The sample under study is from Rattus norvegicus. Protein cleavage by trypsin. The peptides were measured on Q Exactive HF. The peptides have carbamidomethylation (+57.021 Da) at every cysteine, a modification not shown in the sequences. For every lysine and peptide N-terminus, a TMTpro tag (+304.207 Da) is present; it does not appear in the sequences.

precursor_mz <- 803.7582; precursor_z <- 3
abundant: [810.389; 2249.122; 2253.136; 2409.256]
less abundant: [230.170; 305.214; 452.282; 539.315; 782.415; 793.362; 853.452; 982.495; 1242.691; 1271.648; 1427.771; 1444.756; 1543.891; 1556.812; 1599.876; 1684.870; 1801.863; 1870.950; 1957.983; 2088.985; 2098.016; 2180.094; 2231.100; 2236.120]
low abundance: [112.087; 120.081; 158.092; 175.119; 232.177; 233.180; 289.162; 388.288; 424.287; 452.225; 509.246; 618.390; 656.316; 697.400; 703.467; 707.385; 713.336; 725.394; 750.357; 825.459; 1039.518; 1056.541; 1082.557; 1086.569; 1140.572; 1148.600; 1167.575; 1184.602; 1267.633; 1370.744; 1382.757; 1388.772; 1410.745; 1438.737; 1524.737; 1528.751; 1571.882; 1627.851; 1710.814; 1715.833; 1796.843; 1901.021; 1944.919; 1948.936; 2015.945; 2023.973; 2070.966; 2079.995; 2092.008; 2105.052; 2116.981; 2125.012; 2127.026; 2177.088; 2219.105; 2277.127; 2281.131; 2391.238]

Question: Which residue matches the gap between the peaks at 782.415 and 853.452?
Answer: The residue mass of alanine (A) is 71.037, which matches the gap of 71.037.

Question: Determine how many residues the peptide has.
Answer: Its length is 17 residues.

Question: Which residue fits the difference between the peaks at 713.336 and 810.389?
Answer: Observed 97.053, residue mass 97.053, matched to proline (P).

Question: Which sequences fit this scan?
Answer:
  FSWGAEGQKPGFGYGGR (confidence 99%)

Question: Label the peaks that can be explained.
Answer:
  175.119 y1
  289.162 y3
  452.225 y4
  509.246 y5
  656.316 y6
  713.336 y7
  810.389 y8
  1242.691 y9
  1370.744 y10
  1427.771 y11
  1556.812 y12
  1627.851 y13
  1684.870 y14
  1870.950 y15
  1957.983 y16
  452.282 b1
  539.315 b2
  725.394 b3
  782.415 b4
  853.452 b5
  982.495 b6
  1039.518 b7
  1167.575 b8
  1599.876 b9
  1901.021 b12
  158.092 y1-NH3
  793.362 y8-NH3
  1410.745 y11-NH3
  707.385 b3-H2O
  424.287 a1
  697.400 a3
  825.459 a5
  1571.882 a9
  2409.256 precursor
  618.390 int(GQK)
  112.087 imm(R-NH3)
  120.081 imm(F)
  305.214 whole tag

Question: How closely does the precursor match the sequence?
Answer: The error is +0.2 ppm, given a calculated m/z of 803.7580.